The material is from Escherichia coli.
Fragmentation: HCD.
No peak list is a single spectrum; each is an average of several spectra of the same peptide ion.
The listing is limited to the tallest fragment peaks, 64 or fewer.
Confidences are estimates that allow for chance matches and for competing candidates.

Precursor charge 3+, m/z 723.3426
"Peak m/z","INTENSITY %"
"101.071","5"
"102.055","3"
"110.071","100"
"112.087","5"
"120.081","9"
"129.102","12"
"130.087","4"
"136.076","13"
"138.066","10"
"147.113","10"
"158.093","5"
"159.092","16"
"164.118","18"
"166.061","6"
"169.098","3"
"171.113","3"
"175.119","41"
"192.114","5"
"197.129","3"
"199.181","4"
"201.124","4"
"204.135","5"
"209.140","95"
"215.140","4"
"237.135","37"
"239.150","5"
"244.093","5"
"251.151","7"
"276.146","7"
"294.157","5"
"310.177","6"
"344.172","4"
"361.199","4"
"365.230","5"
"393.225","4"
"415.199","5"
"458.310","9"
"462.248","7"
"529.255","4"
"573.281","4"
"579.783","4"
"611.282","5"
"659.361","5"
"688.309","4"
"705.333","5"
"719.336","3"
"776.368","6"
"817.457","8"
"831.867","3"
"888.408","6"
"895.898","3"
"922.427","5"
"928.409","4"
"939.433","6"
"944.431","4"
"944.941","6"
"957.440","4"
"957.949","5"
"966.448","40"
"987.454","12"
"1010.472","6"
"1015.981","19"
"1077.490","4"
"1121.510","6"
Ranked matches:
1) HVGVLQGSTQEAYANETWR plus a sodium ion in place of a proton (+21.982 Da), site not determined 0.99
Source protein: Lysine/arginine/ornithine-binding periplasmic protein (argT, P09551)
Protein positions: 135-153
Peak annotations: y1 = 175.119; y2 = 361.199; y3 = 462.248; y5 = 705.333; y6 = 776.368; y7 = 939.433; y8 = 1010.472; y14²⁺ = 831.867; y15²⁺ = 888.408; y17²⁺ = 966.448; y18²⁺ = 1015.981; b2 = 237.135; b3 = 294.157; b4 = 393.225; b11²⁺ = 579.783; y1-NH3 = 158.093; y2-NH3 = 344.172; y4-H2O = 573.281; y5-NH3 = 688.309; y17-H2O²⁺ = 957.440; b3-H2O = 276.146; b17-NH3²⁺ = 895.898; a2 = 209.140; a4 = 365.230; internal-NE = 244.093; imm Q = 101.071; imm E = 102.055; imm H = 110.071; imm R-NH3 = 112.087; imm Y = 136.076; imm W = 159.092; y17-H2O²⁺+i = 957.949